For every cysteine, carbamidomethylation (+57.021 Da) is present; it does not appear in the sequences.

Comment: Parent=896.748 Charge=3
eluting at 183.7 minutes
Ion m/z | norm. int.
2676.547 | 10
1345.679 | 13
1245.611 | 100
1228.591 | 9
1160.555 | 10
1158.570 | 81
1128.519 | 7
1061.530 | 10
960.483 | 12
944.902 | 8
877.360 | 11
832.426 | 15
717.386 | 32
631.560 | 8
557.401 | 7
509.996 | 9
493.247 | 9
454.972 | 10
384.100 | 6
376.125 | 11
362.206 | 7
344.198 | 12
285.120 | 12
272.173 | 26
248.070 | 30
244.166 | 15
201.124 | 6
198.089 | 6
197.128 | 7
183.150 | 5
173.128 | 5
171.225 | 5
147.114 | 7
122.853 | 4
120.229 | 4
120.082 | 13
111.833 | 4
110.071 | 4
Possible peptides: {"SCQSMTSLFSNTVSPTQDGTSSLPR": "90%"}
Modifications: only the fixed ones
Theoretical neutral mass: 2687.2167 Da
Intensity explained: 66%
Neutral mass: 2687.222 Da
Stretches of unproven order: S1-C2, S4-V13, G19-L23, P24-R25
Peak identities:
120.082 → immonium F
173.128 → internal SL-CO
201.124 → internal SL
248.070 → b2
272.173 → y2
376.125 → b3
717.386 → y7
832.426 → y8
877.360 → b8-H2O
960.483 → y9
1061.530 → y10
1158.570 → y11
1228.591 → y12-NH3
1245.611 → y12

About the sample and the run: Organism(s): Homo sapiens. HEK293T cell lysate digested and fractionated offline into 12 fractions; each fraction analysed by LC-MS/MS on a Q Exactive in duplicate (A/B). Conditions of this sample: strain: HEK293T; material: cells; method: Q Exactive, data-dependent MS/MS. The protein sample was treated with trypsin for digestion. Fragmentation technique: HCD.